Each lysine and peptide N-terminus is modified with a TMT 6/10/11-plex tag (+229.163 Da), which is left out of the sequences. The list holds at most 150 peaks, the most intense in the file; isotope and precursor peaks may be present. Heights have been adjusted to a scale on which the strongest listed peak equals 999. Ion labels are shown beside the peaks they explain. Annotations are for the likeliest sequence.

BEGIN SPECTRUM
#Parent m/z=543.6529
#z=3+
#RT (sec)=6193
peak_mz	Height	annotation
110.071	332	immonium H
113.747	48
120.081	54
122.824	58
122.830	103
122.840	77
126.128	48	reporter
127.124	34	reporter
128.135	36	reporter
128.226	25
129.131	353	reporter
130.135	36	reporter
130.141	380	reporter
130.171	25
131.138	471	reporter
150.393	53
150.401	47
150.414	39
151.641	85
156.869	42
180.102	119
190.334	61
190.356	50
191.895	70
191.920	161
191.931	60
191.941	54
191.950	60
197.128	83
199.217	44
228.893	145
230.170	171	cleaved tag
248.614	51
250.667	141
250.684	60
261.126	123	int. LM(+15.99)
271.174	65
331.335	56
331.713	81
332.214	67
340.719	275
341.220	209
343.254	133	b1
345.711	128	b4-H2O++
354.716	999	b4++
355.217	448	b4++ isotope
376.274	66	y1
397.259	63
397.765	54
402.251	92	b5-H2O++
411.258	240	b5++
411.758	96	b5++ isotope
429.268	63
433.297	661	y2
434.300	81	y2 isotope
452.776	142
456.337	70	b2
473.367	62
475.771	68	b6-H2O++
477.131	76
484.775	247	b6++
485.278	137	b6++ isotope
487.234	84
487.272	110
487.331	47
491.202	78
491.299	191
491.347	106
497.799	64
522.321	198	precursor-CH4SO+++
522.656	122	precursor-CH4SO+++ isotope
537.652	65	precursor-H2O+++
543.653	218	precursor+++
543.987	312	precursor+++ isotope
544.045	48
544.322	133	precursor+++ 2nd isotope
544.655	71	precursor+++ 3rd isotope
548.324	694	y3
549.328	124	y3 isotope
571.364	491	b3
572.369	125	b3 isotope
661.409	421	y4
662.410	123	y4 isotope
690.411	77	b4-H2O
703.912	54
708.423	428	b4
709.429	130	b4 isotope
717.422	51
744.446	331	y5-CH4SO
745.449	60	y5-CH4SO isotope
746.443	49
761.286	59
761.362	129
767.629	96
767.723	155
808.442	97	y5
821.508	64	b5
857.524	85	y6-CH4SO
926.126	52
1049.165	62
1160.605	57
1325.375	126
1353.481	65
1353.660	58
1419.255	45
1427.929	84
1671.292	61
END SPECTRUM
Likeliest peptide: LIN(+0.98)HLM(+15.99)IDGK (0.99)
Modified residues: deamidation on N3 and oxidation on M6 | Matched intensity: 66% | Organism: Lacticaseibacillus rhamnosus | Neutral mass: 1627.937 Da | Order not fixed by the main ion series: none

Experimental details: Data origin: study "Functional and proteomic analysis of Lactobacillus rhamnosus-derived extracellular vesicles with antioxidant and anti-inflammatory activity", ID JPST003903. Sample from Lacticaseibacillus rhamnosus. Recorded for this sample: strain: BS-Pro-8 (KCTC 15876BP); material: bacterial vesicles (extracellular vesicles and cell-derived vesicles, pooled); method: TMT 6-plex, nano-LC C18, Orbitrap Exploris 480; tmt channels: extracellular vesicles and cell-derived vesicles. Proteins were digested with trypsin. Peptide fragmentation: HCD.